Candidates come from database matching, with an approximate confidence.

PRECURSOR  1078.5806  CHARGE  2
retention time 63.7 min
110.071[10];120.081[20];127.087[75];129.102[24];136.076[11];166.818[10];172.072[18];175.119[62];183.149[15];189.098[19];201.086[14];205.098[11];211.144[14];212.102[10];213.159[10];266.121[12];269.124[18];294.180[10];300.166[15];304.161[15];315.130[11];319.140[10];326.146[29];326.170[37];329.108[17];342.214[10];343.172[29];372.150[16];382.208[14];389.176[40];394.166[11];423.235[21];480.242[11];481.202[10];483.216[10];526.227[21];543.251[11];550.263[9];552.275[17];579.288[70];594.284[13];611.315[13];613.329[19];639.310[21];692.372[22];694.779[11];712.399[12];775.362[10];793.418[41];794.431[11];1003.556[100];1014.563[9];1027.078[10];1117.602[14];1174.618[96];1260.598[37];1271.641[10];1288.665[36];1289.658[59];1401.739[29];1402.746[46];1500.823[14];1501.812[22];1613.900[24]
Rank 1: AENGK(+43.01)LVINGNPITIFQER - 95%
Modifications: carbamylation on K5
Precursor mass error: +3.7 ppm
Matched intensity: 56%
Protein: Glyceraldehyde-3-phosphate dehydrogenase (GAPDH, P04406)
Measured neutral mass: 2155.147 Da
Assigned peaks:
110.071[10] = ?;120.081[20] = F immonium;127.087[75] = ?;129.102[24] = ?;136.076[11] = ?;166.818[10] = ?;172.072[18] = int NG;175.119[62] = y1;183.149[15] = int PI-CO;189.098[19] = ?;201.086[14] = b2;205.098[11] = ?;211.144[14] = int PI;212.102[10] = int NP;213.159[10] = int LV;266.121[12] = ?;269.124[18] = int GNP;294.180[10] = ?;300.166[15] = ?;304.161[15] = y2;315.130[11] = b3;319.140[10] = ?;326.146[29] = ?;326.170[37] = ?;329.108[17] = ?;342.214[10] = int GK(+43.01)L;343.172[29] = int NGK(+43.01);372.150[16] = b4;382.208[14] = int GNPI;389.176[40] = ?;394.166[11] = ?;423.235[21] = ?;480.242[11] = ?;481.202[10] = ?;483.216[10] = ?;526.227[21] = b5-NH3;543.251[11] = b5;550.263[9] = ?;552.275[17] = ?;579.288[70] = y4;594.284[13] = ?;611.315[13] = ?;613.329[19] = ?;639.310[21] = b6-NH3;692.372[22] = y5;694.779[11] = ?;712.399[12] = ?;775.362[10] = ?;793.418[41] = y6;794.431[11] = ?;1003.556[100] = y8;1014.563[9] = ?;1027.078[10] = ?;1117.602[14] = y9;1174.618[96] = y10;1260.598[37] = ?;1271.641[10] = y11-NH3;1288.665[36] = y11;1289.658[59] = ?;1401.739[29] = y12;1402.746[46] = y12+i;1500.823[14] = y13;1501.812[22] = ?;1613.900[24] = y14

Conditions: The sample derives from Homo sapiens. The sample: clinical group: histologically normal; time: adult; material: CD4+ T cells; extract: SDS-PAGE gel protein fractionation; method: gel fractionation, LTQ Orbitrap Velos; fraction: 09. Protease used: trypsin. Fragmentation was done with HCD.